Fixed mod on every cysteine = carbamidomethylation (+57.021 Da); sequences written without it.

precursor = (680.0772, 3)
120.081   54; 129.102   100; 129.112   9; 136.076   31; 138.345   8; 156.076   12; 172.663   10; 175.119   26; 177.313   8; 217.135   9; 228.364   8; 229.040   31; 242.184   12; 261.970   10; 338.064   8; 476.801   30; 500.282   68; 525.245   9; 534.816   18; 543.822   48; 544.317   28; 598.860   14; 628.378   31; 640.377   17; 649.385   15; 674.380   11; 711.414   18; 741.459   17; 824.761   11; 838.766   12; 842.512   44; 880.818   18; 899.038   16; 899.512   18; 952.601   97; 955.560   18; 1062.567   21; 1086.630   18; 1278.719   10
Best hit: KINIRVLDPFTIKPLDR
P(correct): 99%
PTMs: none; Formula: C94H160N26O24; Matched intensity: 57%; Bonds covered: 8 of 16; Protein: Transketolase (TKT, P29401); Location: 526-542
Marked peaks: [(175.119, "y1"), (500.282, "y4"), (628.378, "y5"), (741.459, "y6"), (842.512, "y7"), (1086.630, "y9"), (543.822, "y9^2"), (899.038, "y15^2"), (955.560, "y16^2"), (242.184, "b2"), (952.601, "b8"), (476.801, "b8^2"), (598.860, "b10^2"), (649.385, "b11^2"), (534.816, "y9-H2O^2"), (640.377, "b11-H2O^2"), (120.081, "imm F")]

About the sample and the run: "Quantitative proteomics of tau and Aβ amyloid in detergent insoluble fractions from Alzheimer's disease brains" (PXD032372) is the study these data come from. The sample was taken from Homo sapiens. Conditions of this sample: material: frontal cortex; clinical group: Alzheimer's disease. For digestion, Lys-N was used. Spectra were recorded on Orbitrap Eclipse using HCD fragmentation.